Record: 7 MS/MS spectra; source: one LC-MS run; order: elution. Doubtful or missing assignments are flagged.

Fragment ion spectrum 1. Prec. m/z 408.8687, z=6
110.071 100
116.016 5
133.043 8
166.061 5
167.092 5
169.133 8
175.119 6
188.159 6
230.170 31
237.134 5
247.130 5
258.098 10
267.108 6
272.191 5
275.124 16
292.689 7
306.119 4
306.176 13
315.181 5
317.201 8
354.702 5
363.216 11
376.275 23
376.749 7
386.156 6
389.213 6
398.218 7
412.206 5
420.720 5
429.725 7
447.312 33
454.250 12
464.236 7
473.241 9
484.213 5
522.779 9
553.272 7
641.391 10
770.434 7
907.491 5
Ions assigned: 110.071 is H immonium, 133.043 is C(cam) immonium, 230.170 is tag ion, 237.134 is internal VH, 247.130 is internal HH-CO, 267.108 is internal HE, 275.124 is internal HH, 292.689 is y3++, 315.181 is b4-H3PO4++, 317.201 is b1, 376.275 is y1, 447.312 is y2, 454.250 is y6++, 522.779 is y7++, 641.391 is y4, 770.434 is y5, 907.491 is y6
Interpretation: [TMT6plex]-SS[Phospho]SRPC[Carbamidomethyl]SPVHHHEGHAK[TMT6plex]
Probability: 0.40
Alternatives: [TMT6plex]-SSS[Phospho]RPC[Carbamidomethyl]SPVHHHEGHAK[TMT6plex], 0.40; [TMT6plex]-SSSRPC[Carbamidomethyl]S[Phospho]PVHHHEGHAK[TMT6plex], 0.15
The site of the modification is ambiguous.

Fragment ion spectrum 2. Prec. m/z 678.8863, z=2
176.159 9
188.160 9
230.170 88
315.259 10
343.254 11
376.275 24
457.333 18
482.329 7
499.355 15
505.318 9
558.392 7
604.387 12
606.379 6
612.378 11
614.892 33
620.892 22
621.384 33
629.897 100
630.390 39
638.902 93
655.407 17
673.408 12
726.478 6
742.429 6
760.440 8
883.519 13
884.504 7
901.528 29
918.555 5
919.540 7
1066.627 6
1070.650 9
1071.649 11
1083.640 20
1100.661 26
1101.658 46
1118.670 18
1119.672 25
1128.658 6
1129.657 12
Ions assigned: 230.170 is tag ion, 315.259 is a1, 343.254 is b1, 376.275 is y1, 482.329 is b2-NH3, 499.355 is b2, 505.318 is y2, 558.392 is a3, 604.387 is y3, 629.897 is parent-H3PO4++, 655.407 is b4-H3PO4, 673.408 is y4-H3PO4, 760.440 is y5-H3PO4, 883.519 is b6-H3PO4
Interpretation: [TMT6plex]-IRSS[Phospho]VEK[TMT6plex]
Probability: 0.85
Alternatives: [TMT6plex]-IRS[Phospho]SVEK[TMT6plex], 0.10
The site of the modification is ambiguous.
Modifications: a TMT 6/10/11-plex tag on the N-terminus, phosphorylation on S4 and a TMT 6/10/11-plex tag on K7
Backbone bonds with an ion: 5 of 6
Residues whose order the peaks leave open: S3-S4

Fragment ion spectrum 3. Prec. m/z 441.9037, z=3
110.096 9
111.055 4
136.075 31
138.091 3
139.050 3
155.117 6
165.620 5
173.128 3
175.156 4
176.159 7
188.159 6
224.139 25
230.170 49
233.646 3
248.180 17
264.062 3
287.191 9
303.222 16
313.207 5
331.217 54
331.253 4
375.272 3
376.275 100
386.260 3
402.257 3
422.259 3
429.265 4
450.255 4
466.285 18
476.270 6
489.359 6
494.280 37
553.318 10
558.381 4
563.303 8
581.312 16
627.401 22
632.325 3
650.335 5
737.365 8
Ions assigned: 136.075 is Y immonium, 230.170 is tag ion, 303.222 is a1, 331.217 is b1, 376.275 is y1, 466.285 is a2, 476.270 is b2-H2O, 489.359 is y2, 494.280 is b2, 553.318 is a3, 558.381 is y3-H3PO4, 563.303 is b3-H2O, 581.312 is b3, 650.335 is b4-H2O, 737.365 is b5-H3PO4
Interpretation: [TMT6plex]-TYSSS[Phospho]LK[TMT6plex]
Probability: 0.55
Alternatives: [TMT6plex]-TYSS[Phospho]SLK[TMT6plex], 0.40
The site of the modification is ambiguous.

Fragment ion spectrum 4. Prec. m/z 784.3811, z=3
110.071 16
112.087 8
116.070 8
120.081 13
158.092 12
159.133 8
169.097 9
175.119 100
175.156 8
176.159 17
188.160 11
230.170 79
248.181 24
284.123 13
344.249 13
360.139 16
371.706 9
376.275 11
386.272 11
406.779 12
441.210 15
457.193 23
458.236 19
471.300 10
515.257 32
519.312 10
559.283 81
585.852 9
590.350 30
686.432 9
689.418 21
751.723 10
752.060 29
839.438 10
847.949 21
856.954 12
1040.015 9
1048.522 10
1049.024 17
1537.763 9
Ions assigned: 112.087 is R-NH3 immonium, 120.081 is F immonium, 158.092 is y1-NH3, 169.097 is internal PA, 175.119 is y1, 230.170 is tag ion, 284.123 is internal PAD, 386.272 is b1, 406.779 is b3-H3PO4++, 441.210 is y4-NH3, 458.236 is y4, 471.300 is b4-H3PO4++, 559.283 is y5, 751.723 is parent-H3PO4+++, 847.949 is b10-H3PO4++
Interpretation: [TMT6plex]-RK[TMT6plex]S[Phospho]EQEFSFDTPADR
Probability: 0.90
Alternatives: -
Modifications: a TMT 6/10/11-plex tag on the N-terminus, a TMT 6/10/11-plex tag on K2 and phosphorylation on S3
Backbone bonds with an ion: 4 of 14
Residues whose order the peaks leave open: K2-D10, P12-D14

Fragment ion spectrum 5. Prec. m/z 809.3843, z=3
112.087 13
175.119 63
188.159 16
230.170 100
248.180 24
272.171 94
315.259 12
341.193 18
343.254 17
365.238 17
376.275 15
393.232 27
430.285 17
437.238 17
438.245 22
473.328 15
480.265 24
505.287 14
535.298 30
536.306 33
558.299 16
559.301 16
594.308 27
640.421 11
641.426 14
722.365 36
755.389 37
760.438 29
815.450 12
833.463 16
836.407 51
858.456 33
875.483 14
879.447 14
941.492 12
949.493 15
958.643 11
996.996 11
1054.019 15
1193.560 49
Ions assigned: 112.087 is R-NH3 immonium, 175.119 is y1, 230.170 is tag ion, 272.171 is y2, 341.193 is y3-H3PO4, 365.238 is a1, 393.232 is b1, 438.245 is y4-H3PO4, 480.265 is b2, 535.298 is y5-H3PO4, 594.308 is b3, 722.365 is b4, 836.407 is b5, 875.483 is y8-H3PO4, 949.493 is b6, 1193.560 is b8
Interpretation: [TMT6plex]-YSNQNLEDLM[Oxidation]PSRPPS[Phospho]PR
Probability: 0.99
Alternatives: -
Modifications: a TMT 6/10/11-plex tag on the N-terminus, oxidation on M10 and phosphorylation on S16
Backbone bonds with an ion: 9 of 17
Residues whose order the peaks leave open: E7-D8, L9-S16

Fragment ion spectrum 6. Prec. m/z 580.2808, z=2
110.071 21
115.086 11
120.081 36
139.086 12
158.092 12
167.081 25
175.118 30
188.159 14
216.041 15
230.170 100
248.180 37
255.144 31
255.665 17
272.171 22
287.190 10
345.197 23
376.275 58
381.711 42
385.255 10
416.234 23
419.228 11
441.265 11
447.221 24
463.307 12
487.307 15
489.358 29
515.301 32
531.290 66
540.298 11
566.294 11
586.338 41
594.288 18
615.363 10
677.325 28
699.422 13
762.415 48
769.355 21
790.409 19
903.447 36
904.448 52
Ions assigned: 120.081 is F immonium, 158.092 is y1-NH3, 175.118 is y1, 230.170 is tag ion, 255.144 is y2-NH3, 272.171 is y2, 287.190 is b1, 385.255 is y3, 419.228 is a2, 447.221 is b2, 531.290 is parent-H3PO4++, 566.294 is a3, 594.288 is b3, 615.363 is y5-H3PO4, 677.325 is b4-H3PO4, 790.409 is b5-H3PO4
Interpretation: [TMT6plex]-GC[Carbamidomethyl]FT[Phospho]LPR
Probability: 0.99
Alternatives: -
Modifications: a TMT 6/10/11-plex tag on the N-terminus, carbamidomethylation on C2 and phosphorylation on T4
Backbone bonds with an ion: 6 of 6
Residues whose order the peaks leave open: none

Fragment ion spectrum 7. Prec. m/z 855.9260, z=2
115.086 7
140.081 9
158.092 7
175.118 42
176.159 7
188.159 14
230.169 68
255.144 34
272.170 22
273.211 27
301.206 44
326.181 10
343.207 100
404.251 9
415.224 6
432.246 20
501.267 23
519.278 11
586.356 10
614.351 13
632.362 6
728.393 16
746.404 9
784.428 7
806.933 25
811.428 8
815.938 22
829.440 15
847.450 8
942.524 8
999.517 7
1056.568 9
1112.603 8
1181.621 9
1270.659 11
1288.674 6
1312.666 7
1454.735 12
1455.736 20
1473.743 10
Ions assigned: 158.092 is y1-NH3, 175.118 is y1, 230.169 is tag ion, 255.144 is y2-NH3, 272.170 is y2, 273.211 is a1, 301.206 is b1, 326.181 is y3-NH3, 343.207 is y3, 404.251 is a2, 432.246 is b2, 501.267 is b3-H3PO4, 614.351 is b4-H3PO4, 728.393 is b5-H3PO4, 784.428 is y7, 806.933 is parent-H3PO4++, 829.440 is b6-H3PO4, 942.524 is b7-H3PO4, 999.517 is y9, 1056.568 is b8-H3PO4, 1112.603 is y10, 1181.621 is y11-H3PO4, 1270.659 is b10-H3PO4, 1312.666 is y12-H3PO4
Interpretation: [TMT6plex]-AMS[Phospho]LNTLNVDAPR
Probability: 0.75
Alternatives: [TMT6plex]-AMSLNT[Phospho]LNVDAPR, 0.20
The site of the modification is ambiguous.

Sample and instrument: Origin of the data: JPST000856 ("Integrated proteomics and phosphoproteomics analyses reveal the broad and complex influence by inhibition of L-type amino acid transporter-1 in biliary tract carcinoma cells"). Derived from Homo sapiens. Recorded for this sample: strain: KKU-213; material: biliary tract cancer cells; extract: IMAC phosphopeptide enrichment. Peptides were produced with trypsin as the protease. Recorded on Q Exactive.